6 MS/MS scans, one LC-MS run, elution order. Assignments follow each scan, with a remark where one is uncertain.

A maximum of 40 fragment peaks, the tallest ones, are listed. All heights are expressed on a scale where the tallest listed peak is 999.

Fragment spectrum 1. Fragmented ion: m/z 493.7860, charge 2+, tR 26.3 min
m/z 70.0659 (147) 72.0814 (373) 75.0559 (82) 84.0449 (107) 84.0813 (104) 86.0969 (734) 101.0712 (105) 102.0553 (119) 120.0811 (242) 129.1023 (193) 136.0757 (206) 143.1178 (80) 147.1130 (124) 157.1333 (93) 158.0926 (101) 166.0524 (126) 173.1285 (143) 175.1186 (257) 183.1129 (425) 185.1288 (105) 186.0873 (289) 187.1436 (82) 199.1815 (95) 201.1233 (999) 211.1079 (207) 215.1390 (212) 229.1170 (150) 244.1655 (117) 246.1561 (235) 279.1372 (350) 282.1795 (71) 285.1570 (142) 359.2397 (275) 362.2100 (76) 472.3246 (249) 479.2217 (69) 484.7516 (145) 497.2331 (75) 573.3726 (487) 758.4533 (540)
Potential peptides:
1) EVGQTLLAR (95%)
Modified residues: none
Precursor mass error: +1.8 ppm
Bonds covered: 6 of 8
Order taken from the database: E1-V2, G3-Q4
Fragment ions:
  72.0814 immonium V
  84.0449 immonium E-H2O
  86.0969 immonium L/I
  101.0712 immonium Q
  102.0553 a1
  157.1333 int LA-CO
  158.0926 y1-NH3
  175.1186 y1
  185.1288 int LA
  186.0873 int GQ
  187.1436 int TL-CO
  201.1233 a2
  211.1079 b2-H2O
  215.1390 int TL
  229.1170 b2
  246.1561 y2
  285.1570 int VGQ
  359.2397 y3
  472.3246 y4
  497.2331 b5-H2O
  573.3726 y5
  758.4533 y7

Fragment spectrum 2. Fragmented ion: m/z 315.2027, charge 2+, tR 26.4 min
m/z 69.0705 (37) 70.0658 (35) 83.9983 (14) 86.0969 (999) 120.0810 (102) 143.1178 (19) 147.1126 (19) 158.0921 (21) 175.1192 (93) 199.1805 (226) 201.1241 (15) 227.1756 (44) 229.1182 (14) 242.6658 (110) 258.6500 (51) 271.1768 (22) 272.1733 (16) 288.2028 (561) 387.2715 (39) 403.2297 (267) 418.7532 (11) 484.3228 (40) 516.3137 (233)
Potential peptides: no reliable match

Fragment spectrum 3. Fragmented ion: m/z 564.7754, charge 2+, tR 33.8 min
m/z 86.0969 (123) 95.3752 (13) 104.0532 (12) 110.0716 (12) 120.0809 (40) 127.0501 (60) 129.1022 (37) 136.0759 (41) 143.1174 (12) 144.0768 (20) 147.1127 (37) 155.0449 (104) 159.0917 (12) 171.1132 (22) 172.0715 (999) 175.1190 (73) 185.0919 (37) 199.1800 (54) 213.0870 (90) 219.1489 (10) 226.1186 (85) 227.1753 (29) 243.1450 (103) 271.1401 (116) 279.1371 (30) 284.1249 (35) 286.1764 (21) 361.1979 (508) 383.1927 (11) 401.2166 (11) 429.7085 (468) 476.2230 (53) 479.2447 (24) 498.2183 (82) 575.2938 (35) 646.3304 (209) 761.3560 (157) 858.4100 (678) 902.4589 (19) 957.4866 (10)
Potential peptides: no reliable match

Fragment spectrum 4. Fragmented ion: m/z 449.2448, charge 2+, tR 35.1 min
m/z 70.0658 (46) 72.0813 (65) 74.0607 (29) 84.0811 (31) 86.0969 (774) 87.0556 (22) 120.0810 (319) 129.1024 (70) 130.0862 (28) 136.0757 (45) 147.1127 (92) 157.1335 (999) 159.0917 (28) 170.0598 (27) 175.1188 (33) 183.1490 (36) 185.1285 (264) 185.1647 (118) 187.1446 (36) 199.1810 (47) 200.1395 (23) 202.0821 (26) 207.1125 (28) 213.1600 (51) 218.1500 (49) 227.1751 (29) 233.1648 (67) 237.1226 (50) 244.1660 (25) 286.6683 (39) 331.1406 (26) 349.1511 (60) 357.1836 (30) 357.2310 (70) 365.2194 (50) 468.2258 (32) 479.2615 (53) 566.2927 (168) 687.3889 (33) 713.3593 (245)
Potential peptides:
1) ALFSNFAK (98%)
Modified residues: none
Precursor mass error: -0.6 ppm
Bonds covered: 6 of 7
Order taken from the database: A1-L2
Fragment ions:
  84.0811 immonium K-NH3
  86.0969 immonium L/I
  87.0556 immonium N
  120.0810 immonium F
  129.1024 y1-H2O
  130.0862 y1-NH3
  147.1127 y1
  157.1335 a2
  185.1285 b2
  200.1395 y2-H2O
  202.0821 int SN
  218.1500 y2
  331.1406 int FSN-H2O
  349.1511 int FSN
  357.1836 y6 2+
  365.2194 y3
  479.2615 y4
  566.2927 y5
  713.3593 y6

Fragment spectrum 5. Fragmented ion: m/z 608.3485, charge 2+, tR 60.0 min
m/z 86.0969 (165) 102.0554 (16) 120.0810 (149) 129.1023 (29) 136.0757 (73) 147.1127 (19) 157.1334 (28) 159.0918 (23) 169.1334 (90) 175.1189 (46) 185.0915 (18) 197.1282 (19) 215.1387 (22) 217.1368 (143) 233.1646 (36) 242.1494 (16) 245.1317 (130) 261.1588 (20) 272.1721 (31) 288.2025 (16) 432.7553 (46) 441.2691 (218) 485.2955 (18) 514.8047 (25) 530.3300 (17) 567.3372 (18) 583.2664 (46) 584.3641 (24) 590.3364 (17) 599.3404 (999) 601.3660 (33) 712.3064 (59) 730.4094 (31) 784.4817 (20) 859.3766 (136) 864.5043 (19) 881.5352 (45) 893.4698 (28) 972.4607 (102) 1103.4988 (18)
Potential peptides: unidentified
Some peaks fit a peptide that may have been co-isolated: LMIFETFC(+57.02)R/2 at m/z 608.80, with y1 175.1189, b2 245.1317, y4 583.2664, y5 712.3064, y6 859.3766, y7 972.4607, y8 1103.4988

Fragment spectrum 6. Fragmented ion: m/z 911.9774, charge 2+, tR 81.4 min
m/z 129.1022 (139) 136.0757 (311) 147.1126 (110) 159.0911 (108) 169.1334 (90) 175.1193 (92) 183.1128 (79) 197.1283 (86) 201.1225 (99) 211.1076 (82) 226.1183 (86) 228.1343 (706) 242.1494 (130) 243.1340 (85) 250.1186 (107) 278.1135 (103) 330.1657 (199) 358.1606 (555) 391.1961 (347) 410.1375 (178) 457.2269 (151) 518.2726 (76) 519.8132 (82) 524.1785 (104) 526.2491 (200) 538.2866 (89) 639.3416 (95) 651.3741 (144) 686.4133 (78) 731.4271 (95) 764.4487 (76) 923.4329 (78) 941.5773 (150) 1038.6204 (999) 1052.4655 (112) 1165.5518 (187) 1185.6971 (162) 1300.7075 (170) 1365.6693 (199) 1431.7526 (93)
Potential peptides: no confident match

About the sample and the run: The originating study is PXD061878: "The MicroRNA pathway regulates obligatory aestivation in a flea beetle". The sample analysed here came from Psylliodes chrysocephalus. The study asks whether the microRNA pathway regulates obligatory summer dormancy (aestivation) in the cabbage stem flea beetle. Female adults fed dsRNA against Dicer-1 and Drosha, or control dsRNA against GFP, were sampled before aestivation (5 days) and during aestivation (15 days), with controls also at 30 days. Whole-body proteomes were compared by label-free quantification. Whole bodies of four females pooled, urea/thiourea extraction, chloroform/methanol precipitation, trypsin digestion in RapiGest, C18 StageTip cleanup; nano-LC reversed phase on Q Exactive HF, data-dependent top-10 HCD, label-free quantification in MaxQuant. Proteins were subjected to digestion with trypsin. Note that fragmentation was by HCD.